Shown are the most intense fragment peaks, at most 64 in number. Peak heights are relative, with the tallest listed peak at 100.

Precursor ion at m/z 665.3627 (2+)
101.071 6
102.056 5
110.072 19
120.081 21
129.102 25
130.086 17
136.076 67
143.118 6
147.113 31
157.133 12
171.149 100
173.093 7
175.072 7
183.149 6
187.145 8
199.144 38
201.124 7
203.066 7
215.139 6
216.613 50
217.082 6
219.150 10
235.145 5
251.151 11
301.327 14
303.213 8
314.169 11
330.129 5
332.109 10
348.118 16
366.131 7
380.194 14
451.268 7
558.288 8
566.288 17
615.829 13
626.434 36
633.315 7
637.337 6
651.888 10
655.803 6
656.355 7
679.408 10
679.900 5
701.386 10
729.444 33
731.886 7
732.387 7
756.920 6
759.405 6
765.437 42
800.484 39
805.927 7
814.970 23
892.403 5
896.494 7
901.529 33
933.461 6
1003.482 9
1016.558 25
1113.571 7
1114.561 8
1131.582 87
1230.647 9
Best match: VVDDTACPLLRK
Probability correct: 99%
Formula: C57H100N16O18S; Calculated monoisotopic mass: 1328.7122 Da; Precursor error: -1.0 ppm; Share of listed intensity explained: 53%; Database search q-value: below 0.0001; Protein: Choline transporter-like protein 2 (Slc44a2, Q8BY89); Protein's organism: Mus musculus; Precursor neutral mass: 1328.711 Da
Fragment assignments: y1-H2O+ at 129.10; y1-NH3+ at 130.09; y1+ at 147.11; a2+ at 171.15; int TA at 173.09; b2+ at 199.14; int DT at 217.08; y2+ at 303.21; b3+ at 314.17; int VDD at 330.13; int DDT at 332.11; y8++ at 451.27; y11++ at 615.83; y5+ at 626.43; parent-H2O++ at 656.36; y6+ at 729.44; y7+ at 800.48; y8+ at 901.53; y9+ at 1016.56; y10-H2O+ at 1113.57; y10-NH3+ at 1114.56; y10+ at 1131.58; y11+ at 1230.65

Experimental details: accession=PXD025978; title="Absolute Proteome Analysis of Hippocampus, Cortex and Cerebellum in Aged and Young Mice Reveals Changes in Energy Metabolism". Species: Mus musculus. Conditions of this sample: strain: C57BL/10J; extract: SDS lysate, MED FASP LysC and trypsin digest. Digest: trypsin. Instrument: Q Exactive HF, HCD.